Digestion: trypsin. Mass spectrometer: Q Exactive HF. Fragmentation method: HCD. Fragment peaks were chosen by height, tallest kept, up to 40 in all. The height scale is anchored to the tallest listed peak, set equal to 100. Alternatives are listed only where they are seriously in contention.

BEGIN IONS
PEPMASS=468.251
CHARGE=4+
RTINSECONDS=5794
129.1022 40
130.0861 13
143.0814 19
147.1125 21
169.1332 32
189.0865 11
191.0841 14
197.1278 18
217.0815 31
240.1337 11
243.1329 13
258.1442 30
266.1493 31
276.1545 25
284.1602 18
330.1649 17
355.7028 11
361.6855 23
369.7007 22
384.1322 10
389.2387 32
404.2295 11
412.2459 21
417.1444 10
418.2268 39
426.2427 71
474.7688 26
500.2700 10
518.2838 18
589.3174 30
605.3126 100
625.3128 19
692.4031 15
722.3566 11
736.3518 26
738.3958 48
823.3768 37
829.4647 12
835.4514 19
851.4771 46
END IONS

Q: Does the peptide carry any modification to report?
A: No, none.

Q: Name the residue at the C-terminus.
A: Lysine, K.

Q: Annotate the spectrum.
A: y1 (147.11), y2 (276.15), y3 (389.24), y4 (518.28), y5 (605.31), y6 (736.35), y7 (823.38), b5 (625.31), b6 (738.40), b6 2+ (369.70), b7 (851.48), b7 2+ (426.24), b8 2+ (474.77), y1-H2O (129.10), y1-NH3 (130.09), y2-H2O (258.14), y4-H2O (500.27), internal-PV-CO (169.13), internal-SE-CO (189.09), internal-PV (197.13), internal-SE (217.08), internal-EL (243.13), internal-PVS-H2O (266.15), internal-PVS (284.16), internal-SEL (330.16), internal-DHM (384.13)

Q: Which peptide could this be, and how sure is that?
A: LKDHMLIPVSMSELEK
Estimated probability: 99%
Runners-up: none close

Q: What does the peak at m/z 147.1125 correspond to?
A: The signal at m/z 147.1125 is annotated y1: the last residue (K), charge 1+.